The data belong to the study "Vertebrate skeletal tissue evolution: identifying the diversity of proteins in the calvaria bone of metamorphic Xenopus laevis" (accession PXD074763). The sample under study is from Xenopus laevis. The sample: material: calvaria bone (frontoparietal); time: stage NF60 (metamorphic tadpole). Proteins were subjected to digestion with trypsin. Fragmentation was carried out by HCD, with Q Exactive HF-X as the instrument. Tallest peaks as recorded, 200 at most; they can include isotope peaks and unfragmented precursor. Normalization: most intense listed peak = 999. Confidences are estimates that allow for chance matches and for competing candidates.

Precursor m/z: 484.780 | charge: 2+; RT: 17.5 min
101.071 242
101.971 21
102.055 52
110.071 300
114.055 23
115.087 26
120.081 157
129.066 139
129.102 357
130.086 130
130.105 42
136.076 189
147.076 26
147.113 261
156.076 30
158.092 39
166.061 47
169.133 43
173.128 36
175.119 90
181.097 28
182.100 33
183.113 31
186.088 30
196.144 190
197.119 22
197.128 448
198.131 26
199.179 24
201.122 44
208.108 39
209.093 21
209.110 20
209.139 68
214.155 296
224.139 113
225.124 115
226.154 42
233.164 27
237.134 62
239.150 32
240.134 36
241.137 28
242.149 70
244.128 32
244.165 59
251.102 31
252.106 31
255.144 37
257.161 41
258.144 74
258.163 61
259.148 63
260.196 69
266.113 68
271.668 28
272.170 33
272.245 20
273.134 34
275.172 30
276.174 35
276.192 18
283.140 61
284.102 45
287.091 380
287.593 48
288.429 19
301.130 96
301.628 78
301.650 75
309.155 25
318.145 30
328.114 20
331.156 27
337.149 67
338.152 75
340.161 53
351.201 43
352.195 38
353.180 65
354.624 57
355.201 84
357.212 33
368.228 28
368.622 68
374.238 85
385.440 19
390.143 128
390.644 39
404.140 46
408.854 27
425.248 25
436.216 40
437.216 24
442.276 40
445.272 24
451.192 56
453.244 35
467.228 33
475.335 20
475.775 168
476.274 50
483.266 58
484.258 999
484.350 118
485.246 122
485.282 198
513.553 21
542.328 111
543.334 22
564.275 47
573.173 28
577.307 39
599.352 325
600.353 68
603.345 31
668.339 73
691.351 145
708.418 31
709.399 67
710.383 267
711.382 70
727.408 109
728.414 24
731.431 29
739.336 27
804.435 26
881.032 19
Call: QIQGPANIK
Estimated probability: 99%
Not ruled out: none
Elemental formula: C42H73N13O13; Share of listed intensity explained: 34%; Backbone bonds with an ion: 7 of 8; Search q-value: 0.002; Observed mass: 967.545 Da; Order not shown by the fragments: Q1-I2
Ions assigned:
a1+	101.071
y1-H2O+	129.102
y1-NH3+	130.086
y1-H2O+ isotope	130.105
y1+	147.113
a2+	214.155
b2-H2O+	224.139
b2-NH3+	225.124
b2+	242.149
y2+	260.196
y5++	271.668
QGP internal	283.140
GPAN internal	340.161
b3-H2O+	352.195
b3-NH3+	353.180
y3-NH3+	357.212
y3+	374.238
y4+	445.272
precursor-H2O++	475.775
precursor-H2O++ isotope	476.274
y5+	542.328
y5+ isotope	543.334
b6-H2O+	577.307
y6+	599.352
y6+ isotope	600.353
b7-H2O+	691.351
y7-NH3+	710.383
y7-NH3+ isotope	711.382
y7+	727.408
y7+ isotope	728.414
b8-H2O+	804.435